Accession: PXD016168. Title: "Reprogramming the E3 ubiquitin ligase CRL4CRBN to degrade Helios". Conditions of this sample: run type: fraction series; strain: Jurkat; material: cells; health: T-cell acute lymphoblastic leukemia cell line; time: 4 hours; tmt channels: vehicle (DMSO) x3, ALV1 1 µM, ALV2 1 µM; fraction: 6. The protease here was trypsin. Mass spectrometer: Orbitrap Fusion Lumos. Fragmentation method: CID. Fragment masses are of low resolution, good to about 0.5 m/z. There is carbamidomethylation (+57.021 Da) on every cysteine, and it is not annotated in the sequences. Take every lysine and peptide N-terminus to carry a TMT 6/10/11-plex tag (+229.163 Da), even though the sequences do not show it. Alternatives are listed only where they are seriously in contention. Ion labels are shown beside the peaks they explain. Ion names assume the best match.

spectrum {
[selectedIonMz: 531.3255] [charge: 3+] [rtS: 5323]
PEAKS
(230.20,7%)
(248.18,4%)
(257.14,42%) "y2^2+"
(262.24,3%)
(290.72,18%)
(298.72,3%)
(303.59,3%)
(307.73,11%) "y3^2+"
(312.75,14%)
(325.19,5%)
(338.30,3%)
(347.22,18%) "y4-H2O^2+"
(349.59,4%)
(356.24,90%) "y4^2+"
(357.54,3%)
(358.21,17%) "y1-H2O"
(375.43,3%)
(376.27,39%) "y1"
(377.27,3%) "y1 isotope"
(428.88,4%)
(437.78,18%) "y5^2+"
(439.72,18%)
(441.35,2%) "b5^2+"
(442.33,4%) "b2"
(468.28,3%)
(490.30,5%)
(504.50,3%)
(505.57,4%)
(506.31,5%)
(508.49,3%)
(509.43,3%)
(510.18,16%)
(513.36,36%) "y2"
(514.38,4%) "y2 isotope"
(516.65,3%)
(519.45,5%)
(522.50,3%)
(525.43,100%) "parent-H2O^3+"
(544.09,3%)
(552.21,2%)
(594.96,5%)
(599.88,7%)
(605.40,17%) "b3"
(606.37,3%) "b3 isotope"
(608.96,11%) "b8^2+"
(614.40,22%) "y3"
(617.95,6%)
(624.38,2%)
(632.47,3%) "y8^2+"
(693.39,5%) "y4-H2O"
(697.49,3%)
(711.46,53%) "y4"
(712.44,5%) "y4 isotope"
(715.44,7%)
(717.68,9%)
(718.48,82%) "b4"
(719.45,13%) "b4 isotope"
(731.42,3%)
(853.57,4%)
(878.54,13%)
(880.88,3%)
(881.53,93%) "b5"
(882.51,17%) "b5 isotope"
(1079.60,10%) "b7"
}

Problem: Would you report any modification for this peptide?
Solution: No, none to report.

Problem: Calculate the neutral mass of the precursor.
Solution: 1590.955 Da, found by subtracting 1.00728 from the m/z and multiplying the difference by 3.

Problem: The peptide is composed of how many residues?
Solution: The peptide has 9 residues.

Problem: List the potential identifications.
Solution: VLYLYPTHK
ID confidence: 99%

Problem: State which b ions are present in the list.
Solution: b2, b3, b4, b5, b7 and b8.

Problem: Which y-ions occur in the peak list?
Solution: y1, y2, y3, y4, y5 and y8.